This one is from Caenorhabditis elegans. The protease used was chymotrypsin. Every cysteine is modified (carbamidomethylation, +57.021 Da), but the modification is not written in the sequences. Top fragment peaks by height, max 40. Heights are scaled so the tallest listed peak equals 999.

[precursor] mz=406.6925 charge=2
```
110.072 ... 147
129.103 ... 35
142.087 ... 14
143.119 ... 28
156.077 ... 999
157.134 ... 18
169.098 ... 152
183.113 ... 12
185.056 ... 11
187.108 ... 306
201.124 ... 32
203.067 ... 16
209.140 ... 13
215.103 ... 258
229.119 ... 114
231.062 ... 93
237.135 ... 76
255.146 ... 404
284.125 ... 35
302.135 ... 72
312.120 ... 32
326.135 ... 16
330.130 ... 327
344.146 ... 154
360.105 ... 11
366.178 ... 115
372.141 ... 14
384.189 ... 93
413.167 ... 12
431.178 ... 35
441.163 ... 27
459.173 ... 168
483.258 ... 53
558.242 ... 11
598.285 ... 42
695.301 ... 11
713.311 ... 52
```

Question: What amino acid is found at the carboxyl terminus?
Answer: The residue is histidine (H).

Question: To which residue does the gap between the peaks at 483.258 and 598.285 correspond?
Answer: gap=115.027; residue=aspartate (D); residue mass=115.027

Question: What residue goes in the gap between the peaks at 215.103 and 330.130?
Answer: That is a gap of 115.027, so it matches aspartate (D) (residue mass 115.027).

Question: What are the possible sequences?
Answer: VDDVEVH, probability 0.99

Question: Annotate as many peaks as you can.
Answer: 110.072 [H immonium], 156.077 [y1], 187.108 [a2], 201.124 [internal-VE-CO], 203.067 [internal-DD-CO], 215.103 [b2], 229.119 [internal-VE], 231.062 [internal-DD], 237.135 [y2-H2O], 255.146 [y2], 302.135 [a3], 312.120 [b3-H2O], 326.135 [internal-DVE-H2O], 330.130 [b3], 344.146 [internal-DVE], 366.178 [y3-H2O], 384.189 [y3], 459.173 [internal-DDVE], 483.258 [y4], 558.242 [b5], 598.285 [y5], 695.301 [y6-H2O], 713.311 [y6]

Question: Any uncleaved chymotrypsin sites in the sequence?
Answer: None were missed.